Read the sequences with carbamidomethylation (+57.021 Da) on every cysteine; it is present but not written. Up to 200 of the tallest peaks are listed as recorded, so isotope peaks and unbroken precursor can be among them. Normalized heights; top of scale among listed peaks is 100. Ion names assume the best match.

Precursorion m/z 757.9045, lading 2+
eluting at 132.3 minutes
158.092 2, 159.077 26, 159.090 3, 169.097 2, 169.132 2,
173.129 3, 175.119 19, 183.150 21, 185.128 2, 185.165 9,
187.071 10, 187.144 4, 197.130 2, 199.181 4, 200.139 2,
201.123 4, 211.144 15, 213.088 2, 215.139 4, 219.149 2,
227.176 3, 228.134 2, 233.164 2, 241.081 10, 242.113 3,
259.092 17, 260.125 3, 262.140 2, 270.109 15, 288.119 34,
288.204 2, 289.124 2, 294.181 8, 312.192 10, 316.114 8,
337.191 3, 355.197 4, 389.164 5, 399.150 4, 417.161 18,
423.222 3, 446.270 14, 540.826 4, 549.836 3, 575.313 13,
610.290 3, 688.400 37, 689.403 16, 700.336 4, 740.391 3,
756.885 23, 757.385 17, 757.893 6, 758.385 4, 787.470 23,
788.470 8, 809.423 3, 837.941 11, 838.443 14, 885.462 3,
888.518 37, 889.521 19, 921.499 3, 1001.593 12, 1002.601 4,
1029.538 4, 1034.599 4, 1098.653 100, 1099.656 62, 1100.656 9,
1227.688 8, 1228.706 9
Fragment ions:
175.119  y(1) +R
288.204  y(2) +I
446.270  y(4) +SA
575.313  y(5) +E
688.400  y(6) +L
787.470  y(7) +V
888.518  y(8) +T
1001.593  y(9) +L
1098.653  y(10) +P
549.836  y(10)^2
1227.688  y(11) +E
159.077  b(2) +TG
288.119  b(3) +E
417.161  b(4) +E
158.092  y(1)-17
540.826  y(10)-18^2
270.109  b(3)-18
399.150  b(4)-18
260.125  a(3)
173.129  TV-28 internal
183.150  PL-28 internal
185.128  AI internal
187.071  GE internal
187.144  LT-28 internal
197.130  LT-18 internal
201.123  TV internal
211.144  PL internal
215.139  LT internal
241.081  EE-18 internal
259.092  EE internal
294.181  PLT-18 internal
312.192  PLT internal
316.114  GEE internal
289.124  b(3)+i
689.403  y(6)+i
788.470  y(7)+i
889.521  y(8)+i
1002.601  y(9)+i
1099.656  y(10)+i
1100.656  y(10)+2i
Proposed peptides:
#1 TGEEPLTVLESAIR (99%)
Mods: none; Chemical formula: C65H111N17O24; Share of listed intensity explained: 79%; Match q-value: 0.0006; Precursor neutral mass: 1513.794 Da; Residues the ladder does not order: T1-G2, S11-A12

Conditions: Peptides were produced with trypsin as the protease. These spectra were measured on Q Exactive.